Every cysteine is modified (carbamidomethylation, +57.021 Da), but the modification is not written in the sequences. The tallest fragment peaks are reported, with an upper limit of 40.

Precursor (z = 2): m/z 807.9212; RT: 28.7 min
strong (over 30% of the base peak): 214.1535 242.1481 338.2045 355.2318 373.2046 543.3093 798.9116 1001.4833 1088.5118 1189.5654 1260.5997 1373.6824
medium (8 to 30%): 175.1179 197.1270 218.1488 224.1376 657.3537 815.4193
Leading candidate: QLIATSGESADPQVAK, very high
Chemical formula: C68H115N19O26; Monoisotopic mass: 1613.8261 Da; Intensity explained: 87%; Cleavages seen: 8 of 15; Observed mass: 1613.828 Da; Termini: one end was not made by the enzyme
Annotated peaks: 214.15 a2, 218.15 y2, 224.14 b2-H2O, 242.15 b2, 338.20 b3-NH3, 355.23 b3, 373.20 internal IATS, 657.35 y6, 798.91 prec-H2O++, 815.42 y8, 1001.48 y10, 1088.51 y11, 1189.57 y12, 1260.60 y13, 1373.68 y14

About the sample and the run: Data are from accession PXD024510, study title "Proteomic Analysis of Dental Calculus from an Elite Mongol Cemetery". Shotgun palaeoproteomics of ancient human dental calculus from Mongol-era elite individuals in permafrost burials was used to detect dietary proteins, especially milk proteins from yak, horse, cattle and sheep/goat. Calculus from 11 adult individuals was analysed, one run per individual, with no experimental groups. Recorded for this sample: organism: Homo sapiens; material: dental calculus (archaeological); extract: SP3 protein extraction, trypsin digest. enzyme=trypsin.